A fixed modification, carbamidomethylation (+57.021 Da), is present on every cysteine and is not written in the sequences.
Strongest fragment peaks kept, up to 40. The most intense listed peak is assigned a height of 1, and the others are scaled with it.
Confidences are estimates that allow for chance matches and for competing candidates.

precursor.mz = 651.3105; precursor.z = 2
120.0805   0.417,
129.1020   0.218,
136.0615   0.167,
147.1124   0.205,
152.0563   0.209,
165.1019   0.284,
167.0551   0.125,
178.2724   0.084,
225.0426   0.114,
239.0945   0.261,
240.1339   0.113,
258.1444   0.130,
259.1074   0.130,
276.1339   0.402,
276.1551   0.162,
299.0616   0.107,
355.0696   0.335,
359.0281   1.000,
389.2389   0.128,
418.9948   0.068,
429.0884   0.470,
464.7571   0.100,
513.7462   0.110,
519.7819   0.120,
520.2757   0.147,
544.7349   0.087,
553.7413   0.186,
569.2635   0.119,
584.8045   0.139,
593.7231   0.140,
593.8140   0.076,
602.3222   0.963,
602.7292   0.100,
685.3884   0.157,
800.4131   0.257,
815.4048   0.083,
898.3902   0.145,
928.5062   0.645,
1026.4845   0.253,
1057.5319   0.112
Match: FQKDNS[Phospho]ILEK (0.99)
PTMs: phosphorylation on S6
Error: +0.0 ppm
Matched intensity: 39%
Backbone bonds with an ion: 5 of 9
Observed mass: 1300.606 Da
Fragment ions: [(147.1124, "y1"), (276.1551, "y2"), (389.2389, "y3"), (898.3902, "y7"), (276.1339, "b2"), (129.1020, "y1-H2O"), (258.1444, "y2-H2O"), (685.3884, "y6-H3PO4"), (800.4131, "y7-H3PO4"), (259.1074, "b2-NH3"), (815.4048, "b7-H3PO4"), (1057.5319, "b9-H3PO4"), (602.3222, "parent-H3PO4++"), (120.0805, "imm F")]

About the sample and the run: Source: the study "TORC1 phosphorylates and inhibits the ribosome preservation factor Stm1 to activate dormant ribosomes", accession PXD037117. Species listed for the study: Saccharomyces cerevisiae and Homo sapiens. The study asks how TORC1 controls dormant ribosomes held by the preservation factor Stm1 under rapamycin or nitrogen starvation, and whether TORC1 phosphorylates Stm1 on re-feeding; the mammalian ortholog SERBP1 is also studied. Experimental condition: extract: phosphopeptides (Fe(III)-IMAC enrichment). MS used: Orbitrap Fusion Lumos.